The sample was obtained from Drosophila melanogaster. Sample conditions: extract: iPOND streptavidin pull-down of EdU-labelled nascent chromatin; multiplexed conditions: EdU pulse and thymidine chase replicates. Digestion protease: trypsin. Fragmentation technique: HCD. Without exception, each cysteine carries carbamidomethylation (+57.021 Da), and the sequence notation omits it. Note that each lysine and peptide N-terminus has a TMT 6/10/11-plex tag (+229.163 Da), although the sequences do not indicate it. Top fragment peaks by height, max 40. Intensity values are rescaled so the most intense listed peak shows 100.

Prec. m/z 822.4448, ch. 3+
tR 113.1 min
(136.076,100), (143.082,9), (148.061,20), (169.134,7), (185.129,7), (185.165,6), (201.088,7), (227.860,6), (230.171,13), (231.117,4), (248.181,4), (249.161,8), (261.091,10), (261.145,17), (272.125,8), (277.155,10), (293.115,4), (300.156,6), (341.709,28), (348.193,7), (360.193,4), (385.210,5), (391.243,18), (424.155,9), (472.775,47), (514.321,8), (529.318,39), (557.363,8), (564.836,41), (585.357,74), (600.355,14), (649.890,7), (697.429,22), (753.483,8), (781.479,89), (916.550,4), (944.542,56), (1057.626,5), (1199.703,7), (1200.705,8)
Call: VGAGAPVYLAAVMEYLAAEVLE
Probability correct: 0.90
Mods: only the fixed ones | Theoretical neutral mass: 2464.3126 Da | Error: -0.0 ppm | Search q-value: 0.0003 | Observed mass: 2464.313 Da | Cleavage: one end was not made by the enzyme
Marked peaks: 136.08 imm(Y), 143.08 internal AA, 148.06 y1, 185.13 internal LA, 201.09 internal AE, 230.17 whole tag, 231.12 internal VM, 249.16 internal YL-CO, 261.09 internal ME, 261.15 y2, 272.13 internal AAE, 277.16 internal YL, 293.12 internal EY, 300.16 internal AEV, 348.19 internal YLA, 360.19 internal PVY, 385.21 internal LAAE, 424.16 internal MEY, 514.32 b4, 557.36 a5, 585.36 b5, 753.48 a7, 781.48 b7, 916.55 a8, 944.54 b8, 1057.63 b9, 1199.70 b11, 1200.71 b11 isotope